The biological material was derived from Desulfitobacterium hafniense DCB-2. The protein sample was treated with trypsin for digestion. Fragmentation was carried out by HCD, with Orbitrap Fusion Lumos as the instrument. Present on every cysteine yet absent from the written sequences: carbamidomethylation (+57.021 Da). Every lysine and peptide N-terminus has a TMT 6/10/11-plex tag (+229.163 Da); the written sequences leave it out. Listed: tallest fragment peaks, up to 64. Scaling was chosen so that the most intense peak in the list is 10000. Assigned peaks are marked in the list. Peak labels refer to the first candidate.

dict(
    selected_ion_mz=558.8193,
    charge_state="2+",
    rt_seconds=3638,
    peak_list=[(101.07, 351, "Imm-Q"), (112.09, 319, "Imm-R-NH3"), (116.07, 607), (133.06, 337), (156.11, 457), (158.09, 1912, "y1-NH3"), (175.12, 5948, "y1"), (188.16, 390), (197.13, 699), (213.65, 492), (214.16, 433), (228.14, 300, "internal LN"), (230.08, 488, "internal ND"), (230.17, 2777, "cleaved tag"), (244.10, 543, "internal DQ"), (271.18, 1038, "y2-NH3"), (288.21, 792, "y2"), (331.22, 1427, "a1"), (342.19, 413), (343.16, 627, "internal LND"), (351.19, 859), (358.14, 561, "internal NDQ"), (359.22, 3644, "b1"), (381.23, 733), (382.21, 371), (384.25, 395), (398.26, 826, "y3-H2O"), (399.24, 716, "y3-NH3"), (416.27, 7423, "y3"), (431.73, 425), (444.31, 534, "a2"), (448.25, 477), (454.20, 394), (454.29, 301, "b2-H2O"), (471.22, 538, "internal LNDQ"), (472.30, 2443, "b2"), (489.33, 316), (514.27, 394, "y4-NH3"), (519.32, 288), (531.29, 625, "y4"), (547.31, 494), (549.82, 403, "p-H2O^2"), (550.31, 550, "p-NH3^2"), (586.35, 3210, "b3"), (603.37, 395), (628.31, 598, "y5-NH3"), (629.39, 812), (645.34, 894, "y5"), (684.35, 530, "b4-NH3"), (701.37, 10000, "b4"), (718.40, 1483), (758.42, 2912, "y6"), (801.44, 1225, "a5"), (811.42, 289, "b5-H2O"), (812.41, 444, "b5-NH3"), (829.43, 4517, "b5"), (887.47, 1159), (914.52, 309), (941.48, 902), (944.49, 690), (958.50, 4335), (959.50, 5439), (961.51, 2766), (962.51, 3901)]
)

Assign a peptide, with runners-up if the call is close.
1. ELNDQIR, 99%

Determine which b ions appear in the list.
b1, b2, b3, b4 and b5.